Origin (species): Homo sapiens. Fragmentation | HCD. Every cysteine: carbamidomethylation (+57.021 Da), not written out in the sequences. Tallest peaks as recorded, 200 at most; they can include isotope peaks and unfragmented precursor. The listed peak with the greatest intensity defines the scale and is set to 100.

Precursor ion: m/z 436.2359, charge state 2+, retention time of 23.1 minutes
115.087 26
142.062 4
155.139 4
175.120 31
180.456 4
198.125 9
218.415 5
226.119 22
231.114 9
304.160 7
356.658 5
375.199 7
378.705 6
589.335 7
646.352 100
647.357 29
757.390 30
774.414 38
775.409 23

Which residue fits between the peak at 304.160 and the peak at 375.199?
With a residue mass of 71.037, alanine (A) matches the gap of 71.039.

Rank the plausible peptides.
PQGTLAER
Conf.: 0.99
Runners-up: nothing close

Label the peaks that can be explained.
175.120 y1+, 198.125 a2+, 226.119 b2+, 304.160 y2+, 375.199 y3+, 378.705 y7-H2O++, 589.335 y5+, 646.352 y6+, 647.357 y6+ 13C, 757.390 y7-NH3+, 774.414 y7+

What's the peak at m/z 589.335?
m/z 589.335 = y5+; the last 5 residues (TLAER), charge 1+.

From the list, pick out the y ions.
y1, y2, y3, y5, y6 and y7.

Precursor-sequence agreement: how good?
The calculated m/z equals 436.2352; accordingly, the error equals +1.5 ppm.